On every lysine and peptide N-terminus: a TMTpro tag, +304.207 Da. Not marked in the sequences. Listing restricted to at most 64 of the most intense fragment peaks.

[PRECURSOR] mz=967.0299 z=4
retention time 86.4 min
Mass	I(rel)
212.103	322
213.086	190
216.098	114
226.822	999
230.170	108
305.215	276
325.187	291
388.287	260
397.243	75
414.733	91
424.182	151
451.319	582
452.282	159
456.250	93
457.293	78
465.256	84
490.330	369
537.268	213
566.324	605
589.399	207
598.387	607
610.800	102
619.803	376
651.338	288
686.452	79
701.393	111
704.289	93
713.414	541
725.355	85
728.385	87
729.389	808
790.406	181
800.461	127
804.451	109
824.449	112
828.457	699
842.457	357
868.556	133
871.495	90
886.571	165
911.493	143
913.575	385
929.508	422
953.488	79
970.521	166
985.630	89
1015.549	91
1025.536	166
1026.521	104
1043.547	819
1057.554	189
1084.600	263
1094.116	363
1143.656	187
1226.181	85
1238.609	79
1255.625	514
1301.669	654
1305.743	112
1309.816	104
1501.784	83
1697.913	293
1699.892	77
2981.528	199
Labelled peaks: y1 +K at 451.319, y2 +F at 598.387, y3 +D at 713.414, y4 +E at 842.457, y5 +Q at 970.521, y6 +S at 1057.554, y8 +PF at 1301.669, y8²⁺ at 651.338, y10 +SL at 1501.784, y12 +PV at 1697.913, y14²⁺ +GK at 1094.116, y15²⁺ +V at 1143.656, y16³⁺ +L at 800.461, y18²⁺ +PN at 1305.743, b1 +F at 452.282, b2 +N at 566.324, b3 +Y at 729.389, b4 +V at 828.457, b5 +T at 929.508, b6 +N at 1043.547, b8 +PD at 1255.625, b14²⁺ at 1084.600, b17²⁺ +PVS at 1226.181, y4-H2O at 824.449, y5-NH3 at 953.488, b5-H2O at 911.493, b6-H2O at 1025.536, b6-NH3 at 1026.521, b8-NH3 at 1238.609, a3 at 701.393, a6 at 1015.549, int(NP) at 212.103, int(PD) at 213.086, int(TN) at 216.098, int(PNL) at 325.187, int(PVSL) at 397.243, int(NPDP) at 424.182, int(GK) at 490.330, int(PDPNL) at 537.268, int(VGK) at 589.399, int(VGKP) at 686.452, int(PFSQED) at 704.289, int(PNLVGK) at 913.575, intact tag at 305.215
Rank 1: FNYVTNPDPNLVGKPVSLPFSQEDFK
P(correct): 0.99
Runners-up: none in contention
Modified residues: only the fixed ones; Chemical formula: C161[13C]21H277N35[15N]6O50; Monoisotopic mass: 3864.0920 Da; Intensity explained: 78%; Organism: Bdellovibrio bacteriovorus

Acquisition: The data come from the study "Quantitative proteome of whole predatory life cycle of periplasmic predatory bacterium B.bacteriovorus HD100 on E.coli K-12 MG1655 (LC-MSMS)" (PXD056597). This one is from Bdellovibrio bacteriovorus HD100. Experimental condition: strain: HD100 and K-12 MG1655; material: cell pellet; genotype: wild type; medium: Ca/HEPES buffer. Digestion: trypsin. These spectra were measured on Orbitrap Fusion Lumos.